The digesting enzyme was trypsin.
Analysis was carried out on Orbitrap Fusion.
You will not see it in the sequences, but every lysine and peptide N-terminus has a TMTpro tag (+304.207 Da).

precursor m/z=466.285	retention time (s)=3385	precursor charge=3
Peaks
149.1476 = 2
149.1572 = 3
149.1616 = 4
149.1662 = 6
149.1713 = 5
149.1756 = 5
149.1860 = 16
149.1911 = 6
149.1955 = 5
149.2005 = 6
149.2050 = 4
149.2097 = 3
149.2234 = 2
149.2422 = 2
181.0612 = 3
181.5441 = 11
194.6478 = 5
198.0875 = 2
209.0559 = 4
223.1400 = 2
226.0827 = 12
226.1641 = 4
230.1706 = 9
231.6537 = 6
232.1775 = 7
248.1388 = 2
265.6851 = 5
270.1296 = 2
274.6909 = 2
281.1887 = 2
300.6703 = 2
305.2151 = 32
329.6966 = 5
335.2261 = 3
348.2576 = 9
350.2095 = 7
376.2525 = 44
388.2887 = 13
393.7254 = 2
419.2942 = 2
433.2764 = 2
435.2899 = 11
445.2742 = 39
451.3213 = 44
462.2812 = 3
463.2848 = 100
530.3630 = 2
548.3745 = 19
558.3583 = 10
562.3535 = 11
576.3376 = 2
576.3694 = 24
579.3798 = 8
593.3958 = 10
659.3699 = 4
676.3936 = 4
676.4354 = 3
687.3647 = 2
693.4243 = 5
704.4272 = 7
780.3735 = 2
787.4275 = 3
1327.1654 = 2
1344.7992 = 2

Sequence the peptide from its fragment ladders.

Since the precursor at m/z 466.285 has charge 3+, its neutral mass is 1395.833 Da.

The y ladder begins at 19.018 (water plus a proton) and is read from the C-terminus:
y1 451.3213: +432.3035 = K(+304.21)
y2 579.3798: +128.0585 = Q
y3 693.4243: +114.0445 = N
Taking the last y ion from MH+ leaves 703.42 = residues not identified by this step

b ladder, starting at 1.007 for a proton, read from the N-terminus:
b1 376.2525: +375.2452 = A with the terminal +304.21
b2 463.2848: +87.0323 = S
b3 576.3694: +113.0846 = L/I
b4 704.4272: +128.0578 = Q
Gap from the last b ion to MH+ - H2O: 674.40 = residues not identified by this step

The peptide matched here is ASLQNQK; its mass is calculated as 1395.833 Da. The steps do not tell L from I, so the letters chosen there are not shown by the ladders.

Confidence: almost certain
Explained peaks: b2 = 463.2848; b1 = 376.2525; y1 = 451.3213; b2-18 = 445.2742; cleaved tag = 305.2151; b3 = 576.3694; a3 = 548.3745; a2 = 435.2899; y2-17 = 562.3535; b3-18 = 558.3583; a1 = 348.2576; y2 = 579.3798; b4 = 704.4272; y3 = 693.4243; y1^2+ = 226.1641; y3-17 = 676.3936; a4 = 676.4354